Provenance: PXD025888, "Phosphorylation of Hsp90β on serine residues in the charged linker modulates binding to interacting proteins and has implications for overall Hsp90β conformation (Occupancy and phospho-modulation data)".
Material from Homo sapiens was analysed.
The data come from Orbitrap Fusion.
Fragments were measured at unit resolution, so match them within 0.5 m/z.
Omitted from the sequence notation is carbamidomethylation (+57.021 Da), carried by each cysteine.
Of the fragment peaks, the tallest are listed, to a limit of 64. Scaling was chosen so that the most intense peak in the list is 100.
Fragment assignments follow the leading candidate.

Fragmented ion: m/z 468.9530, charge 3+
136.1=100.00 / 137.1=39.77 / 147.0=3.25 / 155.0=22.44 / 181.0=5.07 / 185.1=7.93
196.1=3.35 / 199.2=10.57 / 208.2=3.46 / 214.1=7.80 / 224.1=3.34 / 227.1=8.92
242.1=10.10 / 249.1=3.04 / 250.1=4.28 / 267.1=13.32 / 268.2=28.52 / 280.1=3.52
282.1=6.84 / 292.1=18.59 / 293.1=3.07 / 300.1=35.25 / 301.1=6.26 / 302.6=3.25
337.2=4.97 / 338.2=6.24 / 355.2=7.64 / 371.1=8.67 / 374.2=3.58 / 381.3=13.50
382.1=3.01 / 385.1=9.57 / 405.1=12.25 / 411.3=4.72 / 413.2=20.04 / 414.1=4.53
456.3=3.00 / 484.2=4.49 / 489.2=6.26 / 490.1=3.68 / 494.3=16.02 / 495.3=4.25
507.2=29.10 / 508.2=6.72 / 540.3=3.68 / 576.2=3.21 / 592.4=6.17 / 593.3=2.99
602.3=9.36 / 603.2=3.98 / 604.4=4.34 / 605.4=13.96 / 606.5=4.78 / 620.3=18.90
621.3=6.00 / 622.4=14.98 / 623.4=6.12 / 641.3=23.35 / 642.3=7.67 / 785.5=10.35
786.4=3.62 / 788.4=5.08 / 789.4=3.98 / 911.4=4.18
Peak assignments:
m/z 155.0: y1+ +K[+8.0142]
m/z 268.2: y2+ +L
m/z 381.3: y3+ +I
m/z 494.3: y4+ +I
m/z 622.4: y5+ +Q
m/z 785.5: y6+ +Y
m/z 208.2: b2+ +K[+8.0142]A
m/z 507.2: b5+ +PSD
m/z 620.3: b6+ +L
m/z 911.4: b8+ +YQ
m/z 456.3: b8++
m/z 250.1: y2-H2O+
m/z 604.4: y5-H2O+
m/z 605.4: y5-NH3+
m/z 374.2: b4-H2O+
m/z 489.2: b5-H2O+
m/z 602.3: b6-H2O+
m/z 136.1: Imm-Y
m/z 382.1: y3+ isotope
m/z 495.3: y4+ isotope
m/z 508.2: b5+ isotope
m/z 603.2: b6-H2O+ isotope
m/z 606.5: y5-NH3+ isotope
m/z 621.3: b6+ isotope
m/z 623.4: y5+ isotope
m/z 786.4: y6+ isotope
Best candidate: K[+8.0142]APSDLYQIILK[+8.0142] 0.99
Modifications: a heavy SILAC label on K1 and a heavy SILAC label on K12; Elemental formula: C53[13C]12H109N11[15N]4O18; Calculated monoisotopic mass: 1403.8359 Da; Protein: Calpain-1 catalytic subunit (CAPN1, P07384); Observed mass: 1403.837 Da